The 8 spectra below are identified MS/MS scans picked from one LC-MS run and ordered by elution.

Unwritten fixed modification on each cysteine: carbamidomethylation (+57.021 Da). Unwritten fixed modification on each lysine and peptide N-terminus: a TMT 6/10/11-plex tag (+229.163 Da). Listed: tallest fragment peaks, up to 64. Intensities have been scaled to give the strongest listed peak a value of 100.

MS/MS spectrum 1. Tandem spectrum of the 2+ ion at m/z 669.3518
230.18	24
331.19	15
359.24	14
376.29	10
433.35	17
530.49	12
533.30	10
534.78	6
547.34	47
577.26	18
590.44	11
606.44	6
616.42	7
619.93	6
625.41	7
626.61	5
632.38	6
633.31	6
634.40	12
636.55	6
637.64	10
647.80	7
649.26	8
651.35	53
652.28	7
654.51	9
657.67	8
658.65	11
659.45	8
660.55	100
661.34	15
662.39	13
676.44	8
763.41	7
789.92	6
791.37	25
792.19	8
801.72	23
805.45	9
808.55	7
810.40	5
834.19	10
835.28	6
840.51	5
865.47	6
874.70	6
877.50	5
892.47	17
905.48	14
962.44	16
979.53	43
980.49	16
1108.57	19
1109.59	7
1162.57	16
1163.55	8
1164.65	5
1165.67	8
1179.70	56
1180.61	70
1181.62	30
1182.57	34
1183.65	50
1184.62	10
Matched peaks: 376.29 [y1 +K], 433.35 [y2 +G], 547.34 [y3 +N], 676.44 [y4 +E], 805.45 [y5 +E], 892.47 [y6 +S], 979.53 [y7 +S], 359.24 [b1 +E], 533.30 [b3 +SS], 662.39 [b4 +E], 791.37 [b5 +E], 905.48 [b6 +N], 962.44 [b7 +G], 331.19 [a1], 763.41 [a5], 877.50 [a6], 660.55 [parent-H2O²⁺], 792.19 [b5+i], 980.49 [y7+i]
Assignment: ESSEENGK (99%)
PTMs: only the fixed ones | Molecular formula: C49[13C]8H94N12[15N]2O22 | Calculated monoisotopic mass: 1336.6876 Da | Share of listed intensity explained: 38% | Cleavages seen: 7 of 7 | Precursor neutral mass: 1336.689 Da

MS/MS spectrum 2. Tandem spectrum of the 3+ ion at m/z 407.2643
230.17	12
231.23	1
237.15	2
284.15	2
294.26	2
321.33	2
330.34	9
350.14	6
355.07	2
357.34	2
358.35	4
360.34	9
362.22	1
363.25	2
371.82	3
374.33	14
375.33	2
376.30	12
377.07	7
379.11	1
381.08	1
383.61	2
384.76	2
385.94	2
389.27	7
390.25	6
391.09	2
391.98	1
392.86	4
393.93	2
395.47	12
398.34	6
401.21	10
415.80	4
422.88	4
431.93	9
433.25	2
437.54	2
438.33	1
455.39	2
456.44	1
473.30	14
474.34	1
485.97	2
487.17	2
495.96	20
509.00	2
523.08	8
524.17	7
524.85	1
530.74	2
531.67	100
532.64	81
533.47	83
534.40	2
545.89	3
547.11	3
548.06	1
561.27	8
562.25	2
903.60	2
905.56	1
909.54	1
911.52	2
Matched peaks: 376.30 [y1 +K], 473.30 [y2 +P], 395.47 [y5²⁺ +GFL], 487.17 [b3 +SIG], 374.33 [b5²⁺ +FL], 422.88 [b6²⁺ +P], 455.39 [y2-H2O], 401.21 [parent-H2O³⁺], 474.34 [y2+i]
Assignment: SIGFLPK (90%)
PTMs: only the fixed ones | Molecular formula: C53[13C]8H100N10[15N]2O13 | Calculated monoisotopic mass: 1218.7742 Da | Share of listed intensity explained: 14% | Cleavages seen: 4 of 6 | Precursor neutral mass: 1218.771 Da

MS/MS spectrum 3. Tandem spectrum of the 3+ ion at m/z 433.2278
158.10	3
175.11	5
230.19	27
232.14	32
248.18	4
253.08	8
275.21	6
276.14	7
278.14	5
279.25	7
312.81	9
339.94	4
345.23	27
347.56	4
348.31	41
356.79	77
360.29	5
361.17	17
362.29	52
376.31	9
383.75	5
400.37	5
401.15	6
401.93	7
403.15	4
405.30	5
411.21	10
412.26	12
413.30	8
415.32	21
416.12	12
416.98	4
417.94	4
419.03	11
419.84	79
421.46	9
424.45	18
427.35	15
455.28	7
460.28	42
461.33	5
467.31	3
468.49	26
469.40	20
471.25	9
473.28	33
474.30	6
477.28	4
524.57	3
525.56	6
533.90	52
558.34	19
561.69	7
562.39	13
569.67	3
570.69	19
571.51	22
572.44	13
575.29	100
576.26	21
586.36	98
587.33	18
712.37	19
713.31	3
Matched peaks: 175.11 [y1 +R], 232.14 [y2 +G], 361.17 [y3 +E], 460.28 [y4 +V], 575.29 [y5 +D], 712.37 [y6 +H], 356.79 [y6²⁺], 477.28 [y8²⁺ +QI], 345.23 [b1 +D], 473.28 [b2 +Q], 586.36 [b3 +I], 362.29 [b4²⁺ +H], 419.84 [b5²⁺ +D], 533.90 [b7²⁺ +VE], 562.39 [b8²⁺ +G], 158.10 [y1-NH3], 455.28 [b2-H2O], 558.34 [a3], 427.35 [parent-H2O³⁺], 461.33 [y4+i], 474.30 [b2+i], 576.26 [y5+i], 587.33 [b3+i], 713.31 [y6+i]
Assignment: DQIHDVEGR (99%)
PTMs: only the fixed ones | Molecular formula: C51[13C]4H89N16[15N]O19 | Calculated monoisotopic mass: 1296.6625 Da | Share of listed intensity explained: 65% | Cleavages seen: 8 of 8 | Precursor neutral mass: 1296.662 Da

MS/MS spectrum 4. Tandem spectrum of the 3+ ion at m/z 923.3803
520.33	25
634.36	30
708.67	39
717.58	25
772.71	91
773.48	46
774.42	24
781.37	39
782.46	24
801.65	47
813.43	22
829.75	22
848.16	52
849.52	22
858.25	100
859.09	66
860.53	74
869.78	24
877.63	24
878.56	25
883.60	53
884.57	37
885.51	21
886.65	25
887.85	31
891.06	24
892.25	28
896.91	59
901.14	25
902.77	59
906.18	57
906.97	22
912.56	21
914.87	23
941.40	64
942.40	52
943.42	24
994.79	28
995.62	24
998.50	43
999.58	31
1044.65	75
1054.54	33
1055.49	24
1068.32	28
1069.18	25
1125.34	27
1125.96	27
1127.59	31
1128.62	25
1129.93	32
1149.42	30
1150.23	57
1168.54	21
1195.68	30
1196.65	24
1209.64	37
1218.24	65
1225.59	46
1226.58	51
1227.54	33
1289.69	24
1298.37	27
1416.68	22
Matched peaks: 520.33 [y4], 634.36 [y5 +N], 781.37 [y6 +M(+15.99)], 941.40 [y7 +C], 1054.54 [y8 +L], 1168.54 [y9 +N], 1225.59 [y10 +G], 883.60 [b5], 998.50 [b6 +D], 1127.59 [b7 +E], 772.71 [b10²⁺ +CQQ], 858.25 [b12²⁺ +GN], 914.87 [b13²⁺ +L], 994.79 [b14²⁺ +C], 1068.32 [b15²⁺ +M(+15.99)], 1125.34 [b16²⁺ +N], 782.46 [y6+i], 884.57 [b5+i], 999.58 [b6+i], 1055.49 [y8+i], 1128.62 [b7+i]
Assignment: HCQDIDECQQGNLCM(+15.99)NGQCR (99%)
PTMs: oxidation on M15 | Molecular formula: C102[13C]4H171N36[15N]O40S5 | Calculated monoisotopic mass: 2767.1192 Da | Share of listed intensity explained: 35% | Cleavages seen: 10 of 19 | Precursor neutral mass: 2767.119 Da

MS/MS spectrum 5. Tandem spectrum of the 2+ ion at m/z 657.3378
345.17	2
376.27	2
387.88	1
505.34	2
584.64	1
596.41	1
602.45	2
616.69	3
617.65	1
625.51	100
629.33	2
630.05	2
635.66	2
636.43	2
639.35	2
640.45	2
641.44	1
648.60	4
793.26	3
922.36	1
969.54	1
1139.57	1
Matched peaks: 602.45 [y5], 1139.57 [b8], 648.60 [parent-H2O²⁺]
Assignment: DGYM(+15.99)LSLNR (90%)
PTMs: oxidation on M4 | Molecular formula: C53[13C]4H93N14[15N]O18S | Calculated monoisotopic mass: 1312.6648 Da | Share of listed intensity explained: 6% | Cleavages seen: 2 of 8 | Precursor neutral mass: 1312.661 Da

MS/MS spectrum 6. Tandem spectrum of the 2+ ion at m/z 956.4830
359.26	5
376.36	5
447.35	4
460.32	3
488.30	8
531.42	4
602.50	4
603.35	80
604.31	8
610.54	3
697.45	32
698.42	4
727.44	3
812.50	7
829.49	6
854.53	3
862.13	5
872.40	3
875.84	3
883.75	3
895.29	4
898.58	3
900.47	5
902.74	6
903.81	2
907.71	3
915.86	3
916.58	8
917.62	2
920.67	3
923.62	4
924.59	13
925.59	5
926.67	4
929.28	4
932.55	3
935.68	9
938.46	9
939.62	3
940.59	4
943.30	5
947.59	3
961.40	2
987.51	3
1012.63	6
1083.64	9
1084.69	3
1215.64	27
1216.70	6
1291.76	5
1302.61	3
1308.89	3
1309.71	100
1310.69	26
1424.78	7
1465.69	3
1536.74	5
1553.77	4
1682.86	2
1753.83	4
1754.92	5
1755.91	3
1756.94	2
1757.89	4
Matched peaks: 376.36 [y1 +K], 447.35 [y2 +A], 610.54 [y3 +Y], 697.45 [y4 +S], 812.50 [y5 +D], 1012.63 [y7 +SI], 1083.64 [y8 +A], 1309.71 [y10 +PE], 1424.78 [y11 +D], 1553.77 [y12 +E], 488.30 [b2 +EE], 603.35 [b3 +D], 829.49 [b5 +PE], 900.47 [b6 +A], 987.51 [b7 +S], 1215.64 [b9 +ID], 1302.61 [b10 +S], 1465.69 [b11 +Y], 1291.76 [y10-H2O], 460.32 [a2], 947.59 [parent-H2O²⁺], 604.31 [b3+i], 698.42 [y4+i], 1084.69 [y8+i], 1216.70 [b9+i], 1310.69 [y10+i]
Assignment: EEDPEASIDSYAK (99%)
PTMs: only the fixed ones | Molecular formula: C77[13C]8H132N16[15N]2O31 | Calculated monoisotopic mass: 1910.9515 Da | Share of listed intensity explained: 70% | Cleavages seen: 11 of 12 | Precursor neutral mass: 1910.951 Da

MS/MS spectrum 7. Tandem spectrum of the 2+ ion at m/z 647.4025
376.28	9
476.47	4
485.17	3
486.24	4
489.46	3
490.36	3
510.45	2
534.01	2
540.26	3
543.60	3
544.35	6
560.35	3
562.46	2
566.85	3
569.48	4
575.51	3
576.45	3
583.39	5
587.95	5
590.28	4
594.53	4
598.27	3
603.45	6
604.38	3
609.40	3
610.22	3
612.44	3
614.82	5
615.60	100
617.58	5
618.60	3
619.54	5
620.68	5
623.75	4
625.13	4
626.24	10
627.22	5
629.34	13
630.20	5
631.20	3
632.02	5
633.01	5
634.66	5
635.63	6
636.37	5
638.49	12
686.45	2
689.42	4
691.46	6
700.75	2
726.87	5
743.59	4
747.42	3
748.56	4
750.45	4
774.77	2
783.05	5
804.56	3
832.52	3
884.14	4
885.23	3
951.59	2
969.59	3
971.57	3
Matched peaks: 376.28 [y1 +K], 544.35 [y3 +PA], 691.46 [y4 +M(+15.99)], 804.56 [y5 +L], 951.59 [y6 +F], 603.45 [b3 +LFL], 750.45 [b4 +M(+15.99)], 575.51 [a3], 638.49 [parent-H2O²⁺], 604.38 [b3+i]
Assignment: LFLM(+15.99)PAK (90%)
PTMs: oxidation on M4 | Molecular formula: C56[13C]8H106N10[15N]2O13S | Calculated monoisotopic mass: 1292.7932 Da | Share of listed intensity explained: 15% | Cleavages seen: 5 of 6 | Precursor neutral mass: 1292.790 Da

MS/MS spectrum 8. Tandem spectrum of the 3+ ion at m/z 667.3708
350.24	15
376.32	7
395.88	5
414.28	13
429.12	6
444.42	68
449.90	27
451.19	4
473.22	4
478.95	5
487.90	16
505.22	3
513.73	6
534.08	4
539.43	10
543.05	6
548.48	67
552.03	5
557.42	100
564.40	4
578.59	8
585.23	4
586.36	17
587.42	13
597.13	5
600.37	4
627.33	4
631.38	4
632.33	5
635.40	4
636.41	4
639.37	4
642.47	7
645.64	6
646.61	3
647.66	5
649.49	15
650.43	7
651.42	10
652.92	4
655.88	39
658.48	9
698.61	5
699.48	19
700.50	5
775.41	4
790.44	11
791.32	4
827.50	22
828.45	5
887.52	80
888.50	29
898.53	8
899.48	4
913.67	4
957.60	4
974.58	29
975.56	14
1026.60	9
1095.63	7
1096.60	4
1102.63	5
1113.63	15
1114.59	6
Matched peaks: 451.19 [y3 +YLR], 564.40 [y4 +L], 790.44 [y6 +PE], 887.52 [y7 +P], 444.42 [y7²⁺], 974.58 [y8 +S], 487.90 [y8²⁺], 1102.63 [y9 +Q], 651.42 [y11²⁺ +QA], 473.22 [b2 +NE], 586.36 [b3 +L], 699.48 [b4 +L], 350.24 [b4²⁺], 827.50 [b5 +Q], 414.28 [b5²⁺], 898.53 [b6 +A], 449.90 [b6²⁺], 1026.60 [b7 +Q], 1113.63 [b8 +S], 557.42 [b8²⁺], 775.41 [b12²⁺], 1095.63 [b8-H2O], 548.48 [b8-H2O²⁺], 700.50 [b4+i], 791.32 [y6+i], 828.45 [b5+i], 888.50 [y7+i], 899.48 [b6+i], 975.56 [y8+i], 1114.59 [b8+i]
Assignment: NELLQAQSPPELYLR (99%)
PTMs: only the fixed ones | Molecular formula: C87[13C]4H147N22[15N]O27 | Calculated monoisotopic mass: 1999.0941 Da | Share of listed intensity explained: 73% | Cleavages seen: 10 of 14 | Precursor neutral mass: 1999.091 Da

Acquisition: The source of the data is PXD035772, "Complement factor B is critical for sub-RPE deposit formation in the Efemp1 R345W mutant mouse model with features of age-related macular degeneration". This one is from Mus musculus. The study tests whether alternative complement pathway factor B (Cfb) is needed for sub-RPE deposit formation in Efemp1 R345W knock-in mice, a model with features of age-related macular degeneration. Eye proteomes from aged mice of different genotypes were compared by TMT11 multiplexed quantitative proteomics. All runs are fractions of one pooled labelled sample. Whole eyes minus lens; reduction, alkylation, ethanol-chloroform precipitation, trypsin digestion, TMT11 labelling, pooled, high-pH reversed-phase fractionation into 12 fractions, SPS-MS3 on Orbitrap Fusion Lumos. Digestion enzyme: trypsin. Measured on Orbitrap Fusion Lumos (CID). Expect fragment mass errors of up to 0.5 m/z.